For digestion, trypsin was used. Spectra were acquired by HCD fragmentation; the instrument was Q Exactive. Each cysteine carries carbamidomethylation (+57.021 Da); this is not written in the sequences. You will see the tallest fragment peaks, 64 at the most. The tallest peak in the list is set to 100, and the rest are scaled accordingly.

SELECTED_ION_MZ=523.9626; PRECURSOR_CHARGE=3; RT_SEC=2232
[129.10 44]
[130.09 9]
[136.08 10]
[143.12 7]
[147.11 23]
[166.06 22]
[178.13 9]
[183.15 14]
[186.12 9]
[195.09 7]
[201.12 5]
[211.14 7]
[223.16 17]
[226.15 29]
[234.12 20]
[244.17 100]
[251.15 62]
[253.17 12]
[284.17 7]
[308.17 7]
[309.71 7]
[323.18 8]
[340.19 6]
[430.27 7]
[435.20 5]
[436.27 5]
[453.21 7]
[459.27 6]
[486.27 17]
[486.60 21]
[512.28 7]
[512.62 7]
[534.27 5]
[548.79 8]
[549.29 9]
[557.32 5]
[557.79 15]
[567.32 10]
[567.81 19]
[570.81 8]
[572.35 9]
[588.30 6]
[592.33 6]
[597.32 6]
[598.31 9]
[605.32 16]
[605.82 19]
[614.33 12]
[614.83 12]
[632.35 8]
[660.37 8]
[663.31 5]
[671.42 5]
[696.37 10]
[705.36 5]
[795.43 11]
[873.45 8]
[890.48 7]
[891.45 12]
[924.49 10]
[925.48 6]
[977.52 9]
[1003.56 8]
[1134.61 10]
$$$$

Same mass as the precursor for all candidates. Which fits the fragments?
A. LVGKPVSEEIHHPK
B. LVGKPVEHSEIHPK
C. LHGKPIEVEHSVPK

(C)

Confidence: secure, 99%
Marked peaks: 147.11 y1 +K, 244.17 y2 +P, 430.27 y4 +SV, 567.32 y5 +H, 284.17 y5++, 696.37 y6 +E, 795.43 y7 +V, 924.49 y8 +E, 1134.61 y10 +PI, 567.81 y10++, 660.37 y12++ +GK, 486.27 y13+++ +H, 251.15 b2 +LH, 308.17 b3 +G, 436.27 b4 +K, 1003.56 b9, 570.81 b10++ +H, 614.33 b11++ +S, 129.10 y1-H2O, 130.09 y1-NH3, 226.15 y2-H2O, 605.32 b11-H2O++, 223.16 a2, 183.15 int PI-CO, 186.12 int GK, 195.09 int HG, 211.14 int PI, 323.18 int HGK, 340.19 int PIE, 453.21 int VEHS, 705.36 int PIEVEH, 486.60 y13+++ 13C, 605.82 b11-H2O++ 13C, 614.83 b11++ 13C